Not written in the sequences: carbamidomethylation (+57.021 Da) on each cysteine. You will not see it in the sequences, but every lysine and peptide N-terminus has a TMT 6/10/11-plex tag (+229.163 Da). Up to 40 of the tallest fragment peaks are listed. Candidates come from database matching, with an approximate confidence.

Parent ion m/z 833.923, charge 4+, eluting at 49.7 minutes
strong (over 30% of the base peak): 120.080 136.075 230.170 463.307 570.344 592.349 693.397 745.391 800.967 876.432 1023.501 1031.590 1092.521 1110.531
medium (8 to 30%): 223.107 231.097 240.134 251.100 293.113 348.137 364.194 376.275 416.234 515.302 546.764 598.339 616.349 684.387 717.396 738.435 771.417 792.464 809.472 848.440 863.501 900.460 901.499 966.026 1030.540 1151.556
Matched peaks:
m/z 120.08: Imm-F
m/z 136.08: Imm-Y
m/z 223.11: internal SY-CO
m/z 230.17: tag ion
m/z 231.10: internal TE
m/z 240.13: internal PAA
m/z 251.10: internal SY
m/z 293.11: internal YE
m/z 376.28: y1
m/z 416.23: b2
m/z 463.31: y2
m/z 515.30: b3
m/z 570.34: internal PKD
m/z 592.35: y3
m/z 598.34: b4-H2O
m/z 616.35: b4
m/z 684.39: internal NPKD
m/z 693.40: y4
m/z 717.40: a5
m/z 738.44: internal PKDPA
m/z 745.39: b5
m/z 792.46: y5
m/z 800.97: y11++
m/z 809.47: internal PKDPAA
m/z 848.44: a6
m/z 863.50: y6
m/z 876.43: b6
m/z 901.50: y13++
m/z 966.03: y14++
m/z 1023.50: b7
m/z 1030.54: y15++
m/z 1031.59: y8
m/z 1092.52: b8-H2O
m/z 1110.53: b8
m/z 1151.56: b16++
Sequences that fit:
1. GEVTEMFSYEESNPKDPAAVTESK, probability 0.99
PTMs: only the fixed ones; Calculated mass: 3331.6738 Da; Explained intensity: 96%; Cleavages seen: 18 of 23; From protein: Signal peptide peptidase (HM13, Q8TCT9); Organism: Homo sapiens

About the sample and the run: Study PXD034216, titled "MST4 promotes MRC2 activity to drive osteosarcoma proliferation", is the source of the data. The specimen is from Homo sapiens. Experimental condition: strain: SaOS-2; material: osteosarcoma cells; tmt mix: MST4 overexpression and empty vector control, three replicates each. Enzymatic digestion was performed using trypsin. Which instrument and fragmentation? Orbitrap Fusion and HCD.